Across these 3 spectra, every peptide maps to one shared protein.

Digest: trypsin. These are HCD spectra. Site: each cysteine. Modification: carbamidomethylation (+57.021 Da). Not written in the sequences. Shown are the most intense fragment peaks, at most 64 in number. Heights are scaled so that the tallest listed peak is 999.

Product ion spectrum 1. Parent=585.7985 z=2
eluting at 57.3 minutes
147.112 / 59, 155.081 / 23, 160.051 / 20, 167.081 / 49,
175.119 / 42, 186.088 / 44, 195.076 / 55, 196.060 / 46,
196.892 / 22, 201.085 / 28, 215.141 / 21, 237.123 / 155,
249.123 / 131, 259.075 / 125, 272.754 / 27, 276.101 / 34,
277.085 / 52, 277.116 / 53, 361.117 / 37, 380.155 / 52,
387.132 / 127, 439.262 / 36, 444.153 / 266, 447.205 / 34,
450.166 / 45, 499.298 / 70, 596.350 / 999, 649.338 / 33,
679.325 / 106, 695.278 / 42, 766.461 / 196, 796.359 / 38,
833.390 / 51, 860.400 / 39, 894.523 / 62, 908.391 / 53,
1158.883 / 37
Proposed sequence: EM(+15.99)QGLPPVQR 99%
Explained peaks:
147.112 / 59 [none], 155.081 / 23 [none], 160.051 / 20 [none], 167.081 / 49 [none],
175.119 / 42 [y1], 186.088 / 44 [int. QG], 195.076 / 55 [none], 196.060 / 46 [none],
196.892 / 22 [none], 201.085 / 28 [none], 215.141 / 21 [none], 237.123 / 155 [none],
249.123 / 131 [none], 259.075 / 125 [b2-H2O], 272.754 / 27 [none], 276.101 / 34 [int. M(+15.99)Q],
277.085 / 52 [b2], 277.116 / 53 [none], 361.117 / 37 [none], 380.155 / 52 [none],
387.132 / 127 [b3-H2O], 439.262 / 36 [none], 444.153 / 266 [b4-H2O], 447.205 / 34 [none],
450.166 / 45 [none], 499.298 / 70 [y4], 596.350 / 999 [y5], 649.338 / 33 [none],
679.325 / 106 [none], 695.278 / 42 [none], 766.461 / 196 [y7], 796.359 / 38 [none],
833.390 / 51 [none], 860.400 / 39 [none], 894.523 / 62 [y8], 908.391 / 53 [none],
1158.883 / 37 [none]

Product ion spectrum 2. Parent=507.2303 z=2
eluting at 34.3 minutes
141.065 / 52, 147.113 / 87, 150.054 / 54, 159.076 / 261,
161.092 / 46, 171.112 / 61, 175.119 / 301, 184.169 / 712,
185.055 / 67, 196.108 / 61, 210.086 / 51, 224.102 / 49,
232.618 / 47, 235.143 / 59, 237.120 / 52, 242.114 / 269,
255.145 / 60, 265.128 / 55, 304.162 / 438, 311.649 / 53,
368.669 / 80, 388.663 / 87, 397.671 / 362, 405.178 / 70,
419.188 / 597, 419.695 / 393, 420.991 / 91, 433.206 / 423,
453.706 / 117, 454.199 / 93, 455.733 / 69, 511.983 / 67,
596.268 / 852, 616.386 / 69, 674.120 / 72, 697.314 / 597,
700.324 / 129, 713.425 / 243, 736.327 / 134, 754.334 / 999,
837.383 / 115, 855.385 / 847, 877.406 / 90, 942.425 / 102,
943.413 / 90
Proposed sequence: ASTGTYEER 99%
Explained peaks:
141.065 / 52 [b2-H2O], 147.113 / 87 [none], 150.054 / 54 [none], 159.076 / 261 [b2],
161.092 / 46 [none], 171.112 / 61 [none], 175.119 / 301 [y1], 184.169 / 712 [none],
185.055 / 67 [none], 196.108 / 61 [none], 210.086 / 51 [none], 224.102 / 49 [none],
232.618 / 47 [none], 235.143 / 59 [none], 237.120 / 52 [none], 242.114 / 269 [b3-H2O],
255.145 / 60 [none], 265.128 / 55 [none], 304.162 / 438 [y2], 311.649 / 53 [none],
368.669 / 80 [y6-H2O++], 388.663 / 87 [none], 397.671 / 362 [none], 405.178 / 70 [none],
419.188 / 597 [y7-H2O++], 419.695 / 393 [none], 420.991 / 91 [none], 433.206 / 423 [y3],
453.706 / 117 [none], 454.199 / 93 [none], 455.733 / 69 [none], 511.983 / 67 [none],
596.268 / 852 [y4], 616.386 / 69 [none], 674.120 / 72 [none], 697.314 / 597 [y5],
700.324 / 129 [none], 713.425 / 243 [none], 736.327 / 134 [y6-H2O], 754.334 / 999 [y6],
837.383 / 115 [y7-H2O], 855.385 / 847 [y7], 877.406 / 90 [none], 942.425 / 102 [y8],
943.413 / 90 [none]

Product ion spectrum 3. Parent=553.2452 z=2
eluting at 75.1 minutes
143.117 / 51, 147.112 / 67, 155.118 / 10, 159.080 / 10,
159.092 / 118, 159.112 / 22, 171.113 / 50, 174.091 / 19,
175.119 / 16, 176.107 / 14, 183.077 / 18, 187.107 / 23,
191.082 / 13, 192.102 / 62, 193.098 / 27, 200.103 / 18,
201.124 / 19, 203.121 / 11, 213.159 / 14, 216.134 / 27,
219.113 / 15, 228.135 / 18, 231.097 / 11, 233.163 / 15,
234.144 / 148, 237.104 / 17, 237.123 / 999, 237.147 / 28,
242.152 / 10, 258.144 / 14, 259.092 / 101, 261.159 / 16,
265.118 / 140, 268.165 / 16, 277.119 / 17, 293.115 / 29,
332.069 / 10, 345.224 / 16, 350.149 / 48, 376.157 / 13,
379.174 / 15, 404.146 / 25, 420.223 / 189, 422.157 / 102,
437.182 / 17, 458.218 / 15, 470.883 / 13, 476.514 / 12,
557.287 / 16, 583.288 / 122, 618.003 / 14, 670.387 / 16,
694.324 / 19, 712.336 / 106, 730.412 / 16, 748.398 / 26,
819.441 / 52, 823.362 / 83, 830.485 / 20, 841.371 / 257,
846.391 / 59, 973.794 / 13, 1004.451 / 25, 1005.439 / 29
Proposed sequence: TYEEYWSK 99%
Explained peaks:
143.117 / 51 [none], 147.112 / 67 [y1], 155.118 / 10 [none], 159.080 / 10 [none],
159.092 / 118 [immonium W], 159.112 / 22 [none], 171.113 / 50 [none], 174.091 / 19 [none],
175.119 / 16 [none], 176.107 / 14 [none], 183.077 / 18 [none], 187.107 / 23 [none],
191.082 / 13 [none], 192.102 / 62 [none], 193.098 / 27 [none], 200.103 / 18 [none],
201.124 / 19 [none], 203.121 / 11 [none], 213.159 / 14 [none], 216.134 / 27 [y2-H2O],
219.113 / 15 [none], 228.135 / 18 [none], 231.097 / 11 [int. EE-CO], 233.163 / 15 [none],
234.144 / 148 [y2], 237.104 / 17 [none], 237.123 / 999 [a2], 237.147 / 28 [none],
242.152 / 10 [none], 258.144 / 14 [none], 259.092 / 101 [int. EE], 261.159 / 16 [none],
265.118 / 140 [b2], 268.165 / 16 [none], 277.119 / 17 [none], 293.115 / 29 [int. YE],
332.069 / 10 [none], 345.224 / 16 [none], 350.149 / 48 [int. YW], 376.157 / 13 [none],
379.174 / 15 [none], 404.146 / 25 [int. YEE-H2O], 420.223 / 189 [y3], 422.157 / 102 [int. YEE],
437.182 / 17 [int. YWS], 458.218 / 15 [none], 470.883 / 13 [none], 476.514 / 12 [none],
557.287 / 16 [none], 583.288 / 122 [y4], 618.003 / 14 [none], 670.387 / 16 [none],
694.324 / 19 [y5-H2O], 712.336 / 106 [y5], 730.412 / 16 [none], 748.398 / 26 [none],
819.441 / 52 [none], 823.362 / 83 [y6-H2O], 830.485 / 20 [none], 841.371 / 257 [y6],
846.391 / 59 [none], 973.794 / 13 [none], 1004.451 / 25 [none], 1005.439 / 29 [none]

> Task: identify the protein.
protein-glutamate O-methyltransferase (B9G79_02150, A0A1Z3N4Q1, Bdellovibrio bacteriovorus).

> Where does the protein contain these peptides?
TYEEYWSK (66-73), ASTGTYEER (168-176), EMQGLPPVQR (177-186).

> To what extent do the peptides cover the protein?
That is 27 of 289 residues, so 9%.